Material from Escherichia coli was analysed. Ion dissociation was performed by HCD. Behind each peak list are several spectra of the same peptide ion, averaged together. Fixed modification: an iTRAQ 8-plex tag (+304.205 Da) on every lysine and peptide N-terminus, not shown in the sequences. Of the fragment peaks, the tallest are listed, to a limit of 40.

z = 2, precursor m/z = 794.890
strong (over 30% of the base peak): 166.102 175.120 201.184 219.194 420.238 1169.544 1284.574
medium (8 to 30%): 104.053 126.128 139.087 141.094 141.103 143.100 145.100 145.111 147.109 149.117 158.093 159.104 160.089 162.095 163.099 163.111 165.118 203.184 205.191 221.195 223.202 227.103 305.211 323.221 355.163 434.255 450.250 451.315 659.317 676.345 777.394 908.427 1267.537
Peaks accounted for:
175.12,y(1) +R
450.25,y(3) +QF
676.35,y(5) +PE
777.39,y(6) +T
908.43,y(7) +M
1169.54,y(9) +NF
420.24,b(1) +N[Deamidated]
158.09,y(1)-NH3
659.32,y(5)-NH3
355.16,internal-PEQ
104.05,imm M
305.21,whole tag
Putative peptide: N[Deamidated]NFMTPEQFR
Estimated probability: 0.99
PTMs: deamidation on N1
Calculated monoisotopic mass: 1587.7658 Da
Explained intensity: 38%
Bond coverage: 6 of 9
From protein: Periplasmic chaperone PpiD (ppiD, P0ADY1)
Position in protein: 223-232